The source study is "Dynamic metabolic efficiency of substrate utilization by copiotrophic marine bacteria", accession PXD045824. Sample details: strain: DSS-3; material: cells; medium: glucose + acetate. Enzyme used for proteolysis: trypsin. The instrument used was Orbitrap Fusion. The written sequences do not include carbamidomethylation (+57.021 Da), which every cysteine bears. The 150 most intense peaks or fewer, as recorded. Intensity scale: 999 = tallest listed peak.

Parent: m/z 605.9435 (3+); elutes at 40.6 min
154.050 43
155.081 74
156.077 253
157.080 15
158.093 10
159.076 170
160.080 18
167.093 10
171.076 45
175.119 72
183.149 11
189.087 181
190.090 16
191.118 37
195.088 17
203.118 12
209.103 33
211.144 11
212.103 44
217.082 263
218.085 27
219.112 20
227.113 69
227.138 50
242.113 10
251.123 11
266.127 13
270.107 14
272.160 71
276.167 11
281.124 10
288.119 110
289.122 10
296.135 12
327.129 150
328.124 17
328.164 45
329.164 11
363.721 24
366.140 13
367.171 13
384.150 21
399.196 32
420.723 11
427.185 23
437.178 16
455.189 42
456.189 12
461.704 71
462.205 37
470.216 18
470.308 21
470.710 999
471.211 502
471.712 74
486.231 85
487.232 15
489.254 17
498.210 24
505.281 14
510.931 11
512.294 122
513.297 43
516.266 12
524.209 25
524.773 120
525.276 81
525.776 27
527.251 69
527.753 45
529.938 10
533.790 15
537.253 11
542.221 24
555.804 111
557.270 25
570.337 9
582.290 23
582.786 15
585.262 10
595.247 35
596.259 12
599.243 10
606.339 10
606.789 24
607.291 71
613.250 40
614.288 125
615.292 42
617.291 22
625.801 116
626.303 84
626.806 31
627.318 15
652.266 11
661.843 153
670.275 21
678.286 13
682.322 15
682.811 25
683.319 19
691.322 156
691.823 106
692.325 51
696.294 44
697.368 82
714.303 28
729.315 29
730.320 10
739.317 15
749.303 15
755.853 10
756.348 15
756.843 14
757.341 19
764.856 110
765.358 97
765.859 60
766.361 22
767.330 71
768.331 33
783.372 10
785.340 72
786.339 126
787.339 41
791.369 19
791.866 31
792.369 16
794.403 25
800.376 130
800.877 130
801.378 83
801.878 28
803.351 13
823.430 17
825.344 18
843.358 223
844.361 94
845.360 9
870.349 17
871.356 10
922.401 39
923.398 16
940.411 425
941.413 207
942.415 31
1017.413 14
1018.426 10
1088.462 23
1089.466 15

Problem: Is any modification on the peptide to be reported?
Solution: No, there is none to report.

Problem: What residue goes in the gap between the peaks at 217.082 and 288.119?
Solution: The residue matching the gap of 71.037 is alanine (A), residue mass 71.037.

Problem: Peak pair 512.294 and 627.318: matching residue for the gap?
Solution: The gap amounts to 115.024; the matching residue is aspartate (D) at residue mass 115.027.

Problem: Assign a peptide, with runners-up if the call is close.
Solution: SEAFMSDAHGRDHVTR
Probability: 99%

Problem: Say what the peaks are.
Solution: 158.093 = y1-NH3, 175.119 = y1, 189.087 = a2, 190.090 = a2 13C, 217.082 = b2, 218.085 = b2 13C, 270.107 = b3-H2O, 276.167 = y2, 288.119 = b3, 289.122 = b3 13C, 420.723 = y7²⁺, 489.254 = y8²⁺, 512.294 = y4, 513.297 = y4 13C, 524.773 = y9²⁺, 525.276 = y9²⁺ 13C, 525.776 = y9²⁺ 13C2, 582.290 = y10²⁺, 582.786 = y10²⁺ 13C, 617.291 = y11-NH3²⁺, 625.801 = y11²⁺, 626.303 = y11²⁺ 13C, 626.806 = y11²⁺ 13C2, 627.318 = y5, 682.322 = y12-H2O²⁺, 682.811 = y12-NH3²⁺, 683.319 = y12-NH3²⁺ 13C, 691.322 = y12²⁺, 691.823 = y12²⁺ 13C, 692.325 = y12²⁺ 13C2, 755.853 = y13-H2O²⁺, 756.348 = y13-NH3²⁺, 756.843 = y13-NH3²⁺ 13C, 757.341 = y13-NH3²⁺ 13C2, 764.856 = y13²⁺, 765.358 = y13²⁺ 13C, 765.859 = y13²⁺ 13C2, 766.361 = y13²⁺ 13C3, 791.369 = y14-H2O²⁺, 791.866 = y14-NH3²⁺, 792.369 = y14-NH3²⁺ 13C, 800.376 = y14²⁺, 800.877 = y14²⁺ 13C, 801.378 = y14²⁺ 13C2, 801.878 = y14²⁺ 13C3
Further peaks fit a co-eluting peptide: SALPGGDGASATAH, 2+, precursor 606.29. Ions: 156.077 = y1, 159.076 = b2, 227.113 = y2, 272.160 = b3, 399.196 = y4, 486.231 = y5, 557.270 = y6, 614.288 = y7, 729.315 = y8, 786.339 = y9, 843.358 = y10, 940.411 = y11